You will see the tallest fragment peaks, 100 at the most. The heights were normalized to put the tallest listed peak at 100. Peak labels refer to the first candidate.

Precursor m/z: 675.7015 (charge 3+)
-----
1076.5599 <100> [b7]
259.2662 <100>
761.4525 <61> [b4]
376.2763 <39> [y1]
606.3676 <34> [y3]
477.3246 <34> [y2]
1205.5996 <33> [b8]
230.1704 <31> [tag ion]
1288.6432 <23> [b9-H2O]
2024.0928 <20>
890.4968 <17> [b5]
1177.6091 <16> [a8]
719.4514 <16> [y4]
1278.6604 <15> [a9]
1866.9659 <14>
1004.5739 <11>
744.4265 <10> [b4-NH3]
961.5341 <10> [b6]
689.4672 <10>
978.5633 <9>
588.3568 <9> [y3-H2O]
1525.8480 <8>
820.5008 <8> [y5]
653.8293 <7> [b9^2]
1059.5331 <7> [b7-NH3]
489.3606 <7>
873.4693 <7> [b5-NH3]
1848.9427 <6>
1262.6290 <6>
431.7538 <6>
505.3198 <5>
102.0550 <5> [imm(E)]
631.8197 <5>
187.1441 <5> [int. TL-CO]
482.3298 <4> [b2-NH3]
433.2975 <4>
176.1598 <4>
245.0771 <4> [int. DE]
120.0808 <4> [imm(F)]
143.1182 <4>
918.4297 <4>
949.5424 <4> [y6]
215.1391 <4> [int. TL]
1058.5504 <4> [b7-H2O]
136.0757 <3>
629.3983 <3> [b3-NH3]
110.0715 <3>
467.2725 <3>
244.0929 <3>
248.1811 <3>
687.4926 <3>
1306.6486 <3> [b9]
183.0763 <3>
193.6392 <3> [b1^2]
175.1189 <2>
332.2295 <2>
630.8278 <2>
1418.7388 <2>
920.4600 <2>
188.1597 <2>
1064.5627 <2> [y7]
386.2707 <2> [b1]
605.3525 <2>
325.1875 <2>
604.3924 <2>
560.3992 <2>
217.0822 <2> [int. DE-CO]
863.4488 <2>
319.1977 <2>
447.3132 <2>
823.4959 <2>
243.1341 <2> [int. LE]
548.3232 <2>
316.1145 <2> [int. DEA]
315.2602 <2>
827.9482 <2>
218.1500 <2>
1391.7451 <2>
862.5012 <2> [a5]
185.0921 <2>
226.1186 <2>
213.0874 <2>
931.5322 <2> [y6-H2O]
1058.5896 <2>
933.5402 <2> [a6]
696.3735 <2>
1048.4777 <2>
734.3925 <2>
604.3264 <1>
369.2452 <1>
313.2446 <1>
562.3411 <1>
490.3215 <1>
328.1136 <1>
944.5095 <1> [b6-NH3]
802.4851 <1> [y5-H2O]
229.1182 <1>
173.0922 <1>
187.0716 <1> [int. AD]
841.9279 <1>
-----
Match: [+229.1629]-RLFDEADETLETK[+229.1629]
Conf.: 0.99
Also possible: -
Molecular formula: C83[13C]8H147N19[15N]2O30; Intensity explained: 64%; Cleavages seen: 10 of 12; Protein: Malonyl CoA-acyl carrier protein transacylase (fabD, P71019); Measured neutral mass: 2024.083 Da

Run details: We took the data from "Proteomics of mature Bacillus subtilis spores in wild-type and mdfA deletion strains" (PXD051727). Sample: Bacillus subtilis PY79. Digestion of the proteins employed trypsin. Instrument | Orbitrap Fusion.